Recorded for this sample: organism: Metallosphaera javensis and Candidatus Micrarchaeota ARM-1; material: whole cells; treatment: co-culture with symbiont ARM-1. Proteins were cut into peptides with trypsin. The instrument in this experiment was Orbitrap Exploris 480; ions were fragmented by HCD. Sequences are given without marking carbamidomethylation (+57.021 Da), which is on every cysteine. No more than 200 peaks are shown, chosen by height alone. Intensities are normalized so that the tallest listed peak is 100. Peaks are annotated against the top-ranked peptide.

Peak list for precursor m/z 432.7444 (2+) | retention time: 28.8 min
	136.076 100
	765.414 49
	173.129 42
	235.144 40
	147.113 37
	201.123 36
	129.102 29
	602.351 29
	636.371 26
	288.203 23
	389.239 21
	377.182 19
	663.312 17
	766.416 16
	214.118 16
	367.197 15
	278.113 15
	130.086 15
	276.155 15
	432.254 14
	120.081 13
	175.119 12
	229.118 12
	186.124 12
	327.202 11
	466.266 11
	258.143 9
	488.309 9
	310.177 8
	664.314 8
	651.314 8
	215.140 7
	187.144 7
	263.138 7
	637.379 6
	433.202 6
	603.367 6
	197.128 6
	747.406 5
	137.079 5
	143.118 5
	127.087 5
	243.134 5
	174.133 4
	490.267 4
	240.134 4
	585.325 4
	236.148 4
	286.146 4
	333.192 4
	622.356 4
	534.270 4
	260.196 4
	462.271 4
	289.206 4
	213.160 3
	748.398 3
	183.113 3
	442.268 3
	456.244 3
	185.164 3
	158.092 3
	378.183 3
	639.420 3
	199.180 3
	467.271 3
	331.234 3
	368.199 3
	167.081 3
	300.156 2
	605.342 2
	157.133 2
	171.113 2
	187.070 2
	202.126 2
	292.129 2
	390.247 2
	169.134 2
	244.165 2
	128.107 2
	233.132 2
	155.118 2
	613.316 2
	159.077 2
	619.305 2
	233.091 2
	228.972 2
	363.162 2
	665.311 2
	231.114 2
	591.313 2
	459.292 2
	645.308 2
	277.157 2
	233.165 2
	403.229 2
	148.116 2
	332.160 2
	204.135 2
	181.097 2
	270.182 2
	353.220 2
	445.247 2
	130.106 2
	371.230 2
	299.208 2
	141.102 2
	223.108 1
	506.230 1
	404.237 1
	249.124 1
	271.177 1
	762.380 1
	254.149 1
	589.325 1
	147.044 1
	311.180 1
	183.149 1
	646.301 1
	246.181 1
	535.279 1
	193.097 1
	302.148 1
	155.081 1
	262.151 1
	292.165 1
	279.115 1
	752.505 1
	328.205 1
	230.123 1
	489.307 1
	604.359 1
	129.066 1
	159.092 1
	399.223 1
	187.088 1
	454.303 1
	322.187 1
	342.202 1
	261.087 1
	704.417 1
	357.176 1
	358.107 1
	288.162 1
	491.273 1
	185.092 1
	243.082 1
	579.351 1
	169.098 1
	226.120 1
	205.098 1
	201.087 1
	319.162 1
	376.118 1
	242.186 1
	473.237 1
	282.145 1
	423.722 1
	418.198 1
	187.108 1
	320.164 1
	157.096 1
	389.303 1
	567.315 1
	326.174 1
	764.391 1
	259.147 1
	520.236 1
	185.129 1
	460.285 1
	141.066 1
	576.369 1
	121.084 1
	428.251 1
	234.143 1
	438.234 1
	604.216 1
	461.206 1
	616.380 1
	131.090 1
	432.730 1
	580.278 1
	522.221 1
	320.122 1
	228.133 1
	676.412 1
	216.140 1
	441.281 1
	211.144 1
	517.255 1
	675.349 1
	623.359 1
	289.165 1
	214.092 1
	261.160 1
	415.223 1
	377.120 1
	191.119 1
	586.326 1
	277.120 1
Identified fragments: 147.113: y1, 276.155: y2, 389.239: y3, 488.309: y4, 602.351: y5, 765.414: y6, 263.138: b2, 377.182: b3, 129.102: y1-H2O, 130.086: y1-NH3, 258.143: y2-H2O, 371.230: y3-H2O, 585.325: y5-NH3, 747.406: y6-H2O, 235.144: a2, 185.164: internal-VL-CO, 186.124: internal-NV-CO, 213.160: internal-VL, 214.118: internal-NV, 215.140: internal-LE-CO, 243.134: internal-LE, 278.113: internal-YN, 327.202: internal-NVL, 342.202: internal-VLE, 456.244: internal-NVLE, 490.267: internal-YNVL, 136.076: immonium Y, 130.106: y1-H2O 13C, 131.090: y1-NH3 13C, 137.079: immonium Y 13C, 148.116: y1 13C, 236.148: a2 13C, 259.147: y2-H2O 13C, 277.157: y2 13C, 279.115: internal-YN 13C, 328.205: internal-NVL 13C, 378.183: b3 13C, 390.247: y3 13C, 491.273: internal-YNVL 13C, 586.326: y5-NH3 13C, 766.416: y6 13C
Proposed sequence: VYNVLEK - 99%
Modified residues: none
Formula: C40H65N9O12
Mass error: -1.2 ppm
Matched intensity: 50%
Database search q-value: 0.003
Residues the ladder does not order: none